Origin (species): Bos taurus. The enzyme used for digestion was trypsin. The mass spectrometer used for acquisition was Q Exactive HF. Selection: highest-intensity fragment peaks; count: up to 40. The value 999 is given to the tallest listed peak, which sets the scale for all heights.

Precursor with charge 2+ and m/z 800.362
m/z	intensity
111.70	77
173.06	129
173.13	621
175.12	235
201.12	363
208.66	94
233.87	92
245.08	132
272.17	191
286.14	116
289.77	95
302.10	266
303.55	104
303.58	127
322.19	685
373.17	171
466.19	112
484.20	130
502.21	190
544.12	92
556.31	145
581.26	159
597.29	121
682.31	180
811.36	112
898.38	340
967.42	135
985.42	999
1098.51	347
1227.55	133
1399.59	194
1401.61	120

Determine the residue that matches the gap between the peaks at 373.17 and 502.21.
Observed difference: 129.04. Matching residue: glutamate (E). Residue mass: 129.04.

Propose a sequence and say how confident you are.
1. SLGDEISSETSGDFR (99%)

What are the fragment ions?
175.12: y1
322.19: y2
581.26: y5
682.31: y6
811.36: y7
898.38: y8
985.42: y9
1098.51: y10
1227.55: y11
1399.59: y13
201.12: b2
373.17: b4
502.21: b5
967.42: y9-H2O
484.20: b5-H2O
597.29: b6-H2O
173.13: a2
173.06: int GD
245.08: int DE
286.14: int LGD
302.10: int GDE

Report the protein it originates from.
Annexin A3 (ANXA3, Q3SWX7), residues 139 to 153 (not unique: other genes encoding it, 1).